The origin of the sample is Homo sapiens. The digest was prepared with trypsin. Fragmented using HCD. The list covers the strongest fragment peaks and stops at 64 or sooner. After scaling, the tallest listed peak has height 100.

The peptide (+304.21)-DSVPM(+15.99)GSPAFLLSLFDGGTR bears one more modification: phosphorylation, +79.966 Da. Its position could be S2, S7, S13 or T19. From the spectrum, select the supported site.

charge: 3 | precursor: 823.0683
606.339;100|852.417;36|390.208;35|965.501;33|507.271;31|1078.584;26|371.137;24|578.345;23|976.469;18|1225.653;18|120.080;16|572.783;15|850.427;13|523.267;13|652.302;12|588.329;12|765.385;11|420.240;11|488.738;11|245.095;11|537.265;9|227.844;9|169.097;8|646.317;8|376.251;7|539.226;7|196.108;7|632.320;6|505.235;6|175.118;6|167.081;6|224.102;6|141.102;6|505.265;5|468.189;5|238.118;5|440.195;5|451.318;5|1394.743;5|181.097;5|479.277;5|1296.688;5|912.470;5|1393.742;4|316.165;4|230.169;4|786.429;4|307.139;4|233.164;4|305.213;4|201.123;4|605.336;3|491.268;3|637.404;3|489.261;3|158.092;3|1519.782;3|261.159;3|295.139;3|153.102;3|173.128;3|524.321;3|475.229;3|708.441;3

The observation of b(2) at 507.271, b(3) at 606.339 and b(5) at 850.427 is consistent with S7 and inconsistent with S2. With the modification on S7 there is a fit to y(8) at 852.417, y(9) at 965.501 and y(10) at 1078.584; with it on S13 there is not. There is a fit between y(4) at 390.208, y(8) at 852.417 and y(9) at 965.501 and S7, and none between y(4) at 390.208, y(8) at 852.417 and y(9) at 965.501 and T19. The peptide is (+304.21)-DSVPM(+15.99)GS(+79.97)PAFLLSLFDGGTR, with the modification on S7.

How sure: 99%
Identified fragments: Imm-F (120.080), internal PA-CO (141.102), y(1)-NH3 (158.092), internal PA (169.097), internal LS-CO (173.128), y(1) (175.118), internal LS (201.123), internal FL-CO (233.164), internal PM(+15.99) (245.095), internal FL (261.159), tag ion (305.213), internal PAF (316.165), y(4) (390.208), b(1) (420.240), a(2) (479.277), b(2)-H2O (489.261), y(5) (505.235), b(2) (507.271), a(3) (578.345), b(3)-H2O (588.329), b(3) (606.339), y(6) (652.302), y(7) (765.385), b(5)-CH4SO (786.429), b(5) (850.427), y(8) (852.417), y(9) (965.501), b(7)-H3PO4 (976.469), y(10) (1078.584), y(11) (1225.653), y(12) (1296.688), y(13) (1393.742), y(13) isotope (1394.743), y(15)-H3PO4 (1519.782)